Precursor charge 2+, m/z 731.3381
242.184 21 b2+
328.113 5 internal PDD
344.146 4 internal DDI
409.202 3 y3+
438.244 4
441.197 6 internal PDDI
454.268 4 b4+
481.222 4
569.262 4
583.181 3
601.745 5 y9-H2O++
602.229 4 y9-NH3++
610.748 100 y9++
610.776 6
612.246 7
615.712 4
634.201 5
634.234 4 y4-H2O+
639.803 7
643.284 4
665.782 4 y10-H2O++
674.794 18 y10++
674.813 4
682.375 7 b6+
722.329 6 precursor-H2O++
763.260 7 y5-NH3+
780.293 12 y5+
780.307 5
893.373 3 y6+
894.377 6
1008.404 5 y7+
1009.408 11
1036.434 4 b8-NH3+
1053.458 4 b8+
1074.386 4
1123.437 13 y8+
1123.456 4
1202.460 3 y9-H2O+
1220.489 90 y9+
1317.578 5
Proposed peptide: LKPDDIQY[Phospho]FDK [firm]
Modifications: phosphorylation on Y8
Explained intensity: 79%
Bond coverage: 7 of 10
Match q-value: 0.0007
Protein match: Splicing factor 3B subunit 1 (SF3B1, O75533)
Protein positions: 467-477
Taxon: Homo sapiens
Measured neutral mass: 1460.662 Da
Order not shown by the fragments: Q7-Y8, F9-K11

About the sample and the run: The sample analysed here came from Homo sapiens. Experimental condition: strain: HEK293T; material: cell lysate; extract: TiO2 phosphopeptide enrichment. The protease used was trypsin.